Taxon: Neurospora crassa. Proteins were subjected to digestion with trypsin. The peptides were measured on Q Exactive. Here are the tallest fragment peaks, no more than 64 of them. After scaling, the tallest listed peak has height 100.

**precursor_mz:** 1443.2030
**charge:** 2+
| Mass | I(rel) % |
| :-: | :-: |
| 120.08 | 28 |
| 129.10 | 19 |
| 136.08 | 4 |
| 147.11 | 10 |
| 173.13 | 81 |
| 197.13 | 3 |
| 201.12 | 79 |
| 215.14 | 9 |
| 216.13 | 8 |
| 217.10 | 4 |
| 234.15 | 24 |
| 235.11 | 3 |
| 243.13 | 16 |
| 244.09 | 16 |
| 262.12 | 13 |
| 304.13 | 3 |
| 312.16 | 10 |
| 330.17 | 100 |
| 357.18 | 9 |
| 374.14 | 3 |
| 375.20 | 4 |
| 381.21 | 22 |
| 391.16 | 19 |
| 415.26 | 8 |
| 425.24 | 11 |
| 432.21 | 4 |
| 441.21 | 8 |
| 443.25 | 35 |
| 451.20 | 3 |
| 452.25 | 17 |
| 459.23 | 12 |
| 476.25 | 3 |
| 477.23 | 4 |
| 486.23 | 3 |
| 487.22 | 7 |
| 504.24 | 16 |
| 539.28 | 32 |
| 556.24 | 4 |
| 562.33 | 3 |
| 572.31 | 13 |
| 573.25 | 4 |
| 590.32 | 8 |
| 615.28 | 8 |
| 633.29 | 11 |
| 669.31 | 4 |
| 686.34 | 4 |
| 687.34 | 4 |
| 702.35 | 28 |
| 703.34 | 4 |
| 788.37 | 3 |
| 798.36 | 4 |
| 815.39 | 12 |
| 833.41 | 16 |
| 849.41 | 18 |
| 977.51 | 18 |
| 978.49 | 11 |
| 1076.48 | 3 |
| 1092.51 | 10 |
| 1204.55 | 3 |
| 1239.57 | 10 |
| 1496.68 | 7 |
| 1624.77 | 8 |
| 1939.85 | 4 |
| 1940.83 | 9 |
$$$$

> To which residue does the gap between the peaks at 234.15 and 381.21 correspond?
For a gap of 147.06, the match is phenylalanine (F), with residue mass 147.07.

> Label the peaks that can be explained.
147.11 = y1, 234.15 = y2, 381.21 = y3, 452.25 = y4, 539.28 = y5, 702.35 = y6, 849.41 = y7, 977.51 = y8, 201.12 = b2, 330.17 = b3, 443.25 = b4, 590.32 = b5, 833.41 = b7, 129.10 = y1-H2O, 216.13 = y2-H2O, 312.16 = b3-H2O, 425.24 = b4-H2O, 572.31 = b5-H2O, 687.34 = b6-NH3, 815.39 = b7-H2O, 173.13 = a2, 415.26 = a4, 562.33 = a5, 215.14 = int. IE-CO, 217.10 = int. FS-H2O, 235.11 = int. FS, 243.13 = int. IE, 244.09 = int. NE, 262.12 = int. FN, 357.18 = int. NEI, 375.20 = int. LFN, 391.16 = int. FNE, 504.24 = int. ELFN, 120.08 = F immonium, 136.08 = Y immonium

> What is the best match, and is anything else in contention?
SIELFNEIAEDKEQFDKFYSAFSK (confidence 0.99)

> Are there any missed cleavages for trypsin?
After K12 and K17; 2 in total.

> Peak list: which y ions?
y1, y2, y3, y4, y5, y6, y7 and y8.